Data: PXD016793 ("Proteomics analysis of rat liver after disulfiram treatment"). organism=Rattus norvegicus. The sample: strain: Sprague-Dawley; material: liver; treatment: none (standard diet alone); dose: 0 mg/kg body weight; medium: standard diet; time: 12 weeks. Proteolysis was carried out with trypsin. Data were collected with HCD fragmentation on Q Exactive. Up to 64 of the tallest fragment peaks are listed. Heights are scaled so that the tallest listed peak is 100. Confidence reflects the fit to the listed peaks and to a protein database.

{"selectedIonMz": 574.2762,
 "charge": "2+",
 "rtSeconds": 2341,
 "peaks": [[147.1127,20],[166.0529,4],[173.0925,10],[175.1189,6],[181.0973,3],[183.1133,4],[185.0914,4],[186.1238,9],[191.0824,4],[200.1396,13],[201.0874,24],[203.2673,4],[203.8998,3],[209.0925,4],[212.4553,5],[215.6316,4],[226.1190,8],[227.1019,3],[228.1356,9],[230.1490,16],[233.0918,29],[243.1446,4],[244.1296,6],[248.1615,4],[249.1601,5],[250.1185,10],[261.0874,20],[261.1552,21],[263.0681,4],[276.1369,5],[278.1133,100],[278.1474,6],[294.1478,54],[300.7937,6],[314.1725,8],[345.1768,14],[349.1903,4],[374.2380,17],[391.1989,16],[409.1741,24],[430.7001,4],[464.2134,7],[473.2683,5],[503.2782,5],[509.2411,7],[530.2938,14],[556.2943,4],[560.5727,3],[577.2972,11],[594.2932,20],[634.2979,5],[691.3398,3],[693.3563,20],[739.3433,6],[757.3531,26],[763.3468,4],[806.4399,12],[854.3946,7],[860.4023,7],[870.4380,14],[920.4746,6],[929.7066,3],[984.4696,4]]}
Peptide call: YNLYGKDM[Oxidation]K
Match probability: 99%
Mods: oxidation on M8
Precursor mass error: -0.1 ppm
Share of listed intensity explained: 63%
Bond coverage: 6 of 8
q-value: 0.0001
Order not fixed by the main ion series: Y1-N2, G5-K6
Fragment assignments: y1 +K = 147.11, y2 +M[Oxidation] = 294.15, y3 +D = 409.17, y5 +GK = 594.29, y6 +Y = 757.35, y7 +L = 870.44, b2 +YN = 278.11, b3 +L = 391.20, y2-CH4SO = 230.15, y2-H2O = 276.14, y3-CH4SO = 345.18, y4-CH4SO = 473.27, y5-CH4SO = 530.29, y6-CH4SO = 693.36, y6-H2O = 739.34, y7-CH4SO = 806.44, b2-NH3 = 261.09, a2 = 250.12, int(GK) = 186.12, int(NL-CO) = 200.14, int(NL) = 228.14, int(KD) = 244.13, int(DM[Oxidation]) = 263.07, int(YGKD) = 464.21